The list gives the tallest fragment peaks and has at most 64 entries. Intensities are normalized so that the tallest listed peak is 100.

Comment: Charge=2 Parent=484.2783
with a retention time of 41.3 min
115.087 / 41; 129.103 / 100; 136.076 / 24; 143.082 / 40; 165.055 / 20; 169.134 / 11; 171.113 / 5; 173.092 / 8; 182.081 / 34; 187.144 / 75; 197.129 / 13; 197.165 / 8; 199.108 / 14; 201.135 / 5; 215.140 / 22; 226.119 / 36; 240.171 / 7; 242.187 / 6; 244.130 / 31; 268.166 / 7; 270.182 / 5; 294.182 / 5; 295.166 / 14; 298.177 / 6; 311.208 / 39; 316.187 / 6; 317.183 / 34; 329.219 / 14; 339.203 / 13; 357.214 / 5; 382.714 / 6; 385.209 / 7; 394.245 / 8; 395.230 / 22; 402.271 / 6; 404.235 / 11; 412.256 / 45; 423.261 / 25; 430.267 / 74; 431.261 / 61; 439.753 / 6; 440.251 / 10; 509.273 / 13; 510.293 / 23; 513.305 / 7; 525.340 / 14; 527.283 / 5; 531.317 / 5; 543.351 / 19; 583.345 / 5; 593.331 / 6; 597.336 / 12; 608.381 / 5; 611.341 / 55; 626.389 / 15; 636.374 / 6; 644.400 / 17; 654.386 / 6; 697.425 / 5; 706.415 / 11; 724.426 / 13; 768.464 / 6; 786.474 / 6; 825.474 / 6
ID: AATLTSKLY
Reliability: firm, 99%
Modified residues: none
Calculated mass: 966.5386 Da
Precursor error: +3.6 ppm
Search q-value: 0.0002
Taxon: Homo sapiens
Residues whose order the peaks leave open: none
Labelled peaks: 182.081 (y1 +Y), 295.166 (y2 +L), 423.261 (y3 +K), 510.293 (y4 +S), 611.341 (y5 +T), 724.426 (y6 +L), 825.474 (y7 +T), 143.082 (b2 +AA), 244.130 (b3 +T), 357.214 (b4 +L), 786.474 (b8), 593.331 (y5-H2O), 706.415 (y6-H2O), 404.235 (y7-H2O^2), 439.753 (y8-H2O^2), 226.119 (b3-H2O), 339.203 (b4-H2O), 440.251 (b5-H2O), 527.283 (b6-H2O), 768.464 (b8-H2O), 115.087 (a2), 329.219 (a4), 298.177 (TLT-H2O internal), 316.187 (TLT internal), 317.183 (TSK internal), 430.267 (LTSK internal), 136.076 (Y immonium)

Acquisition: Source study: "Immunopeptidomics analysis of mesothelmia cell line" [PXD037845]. organism=Homo sapiens. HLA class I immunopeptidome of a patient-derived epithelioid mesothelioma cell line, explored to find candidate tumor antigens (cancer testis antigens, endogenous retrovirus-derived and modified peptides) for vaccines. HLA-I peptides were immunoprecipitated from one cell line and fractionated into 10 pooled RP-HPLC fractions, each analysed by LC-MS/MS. The peptides were analyzed without enzymatic digestion. The instrument was Orbitrap Fusion.